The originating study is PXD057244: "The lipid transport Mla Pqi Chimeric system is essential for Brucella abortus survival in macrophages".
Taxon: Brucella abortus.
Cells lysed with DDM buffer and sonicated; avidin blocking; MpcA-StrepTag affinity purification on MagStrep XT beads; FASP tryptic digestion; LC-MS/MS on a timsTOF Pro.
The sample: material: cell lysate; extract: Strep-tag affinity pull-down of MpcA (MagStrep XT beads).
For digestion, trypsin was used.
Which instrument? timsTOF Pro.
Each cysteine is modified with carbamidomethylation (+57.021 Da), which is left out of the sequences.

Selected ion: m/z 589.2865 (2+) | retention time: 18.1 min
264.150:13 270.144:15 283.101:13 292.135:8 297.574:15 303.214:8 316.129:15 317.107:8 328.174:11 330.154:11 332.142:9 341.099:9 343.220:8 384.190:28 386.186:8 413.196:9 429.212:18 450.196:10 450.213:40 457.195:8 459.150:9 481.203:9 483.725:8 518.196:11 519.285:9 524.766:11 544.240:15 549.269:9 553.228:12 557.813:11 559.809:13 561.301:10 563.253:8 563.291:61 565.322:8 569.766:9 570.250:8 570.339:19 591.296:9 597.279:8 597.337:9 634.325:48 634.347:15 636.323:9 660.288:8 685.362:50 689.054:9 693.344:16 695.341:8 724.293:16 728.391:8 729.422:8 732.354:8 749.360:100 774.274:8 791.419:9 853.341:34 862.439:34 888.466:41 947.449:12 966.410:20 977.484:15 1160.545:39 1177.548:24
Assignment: GGSNLDAIM(ox)QR (almost certain)
Error: +2.3 ppm
Backbone bonds with an ion: 5 of 10
Protein: 3,4-dihydroxy-2-butanone 4-phosphate synthase (ribB, Q2YMF7)
Species: Brucella abortus
Neutral mass: 1176.558 Da
Assignments: 450.213: y3, 563.291: y4, 634.325: y5, 749.360: y6, 862.439: y7, 316.129: b4, 429.212: b5, 544.240: b6, 570.339: y5-CH4SO, 685.362: y6-CH4SO